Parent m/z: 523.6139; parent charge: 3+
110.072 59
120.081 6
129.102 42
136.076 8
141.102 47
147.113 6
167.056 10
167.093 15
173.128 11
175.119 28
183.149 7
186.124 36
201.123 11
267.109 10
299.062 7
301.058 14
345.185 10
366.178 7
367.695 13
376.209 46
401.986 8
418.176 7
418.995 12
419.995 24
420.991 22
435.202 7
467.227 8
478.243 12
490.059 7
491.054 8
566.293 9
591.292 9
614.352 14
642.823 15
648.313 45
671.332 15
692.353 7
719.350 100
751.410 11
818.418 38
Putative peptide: K[Carbamidomethyl]VTVEHVAGGVMER (more likely than not, 65%); [Carbamidomethyl]-KVTVEHVAGGVMER (less likely, 20%)
Protein match: Membrane-associated protease 1 (RIL182_02785, C7GEE9); Measured neutral mass: 1567.820 Da
Annotation under the best match: 110.072 -> immonium H | 173.128 -> int VT-CO | 175.119 -> y1 | 201.123 -> int VT | 267.109 -> int EH | 366.178 -> int VEH | 367.695 -> b6-NH3++ | 376.209 -> b6++ | 418.176 -> y3-NH3 | 435.202 -> y3 | 467.227 -> int TVEH | 478.243 -> y9++ | 591.292 -> y5 | 614.352 -> b5 | 642.823 -> y12++ | 648.313 -> y6 | 692.353 -> y13++ | 719.350 -> y7 | 751.410 -> b6 | 818.418 -> y8

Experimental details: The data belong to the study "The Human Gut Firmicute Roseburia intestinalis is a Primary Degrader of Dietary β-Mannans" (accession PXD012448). Source organism: Roseburia intestinalis L1-82. Recorded for this sample: strain: L1-82; genome: PRJNA30005; medium: YCFA with 0.5% acetylated galactoglucomannan; time: mid-exponential phase. For digestion, trypsin was used. The mass spectrometer used was Q Exactive, with HCD as the fragmentation method.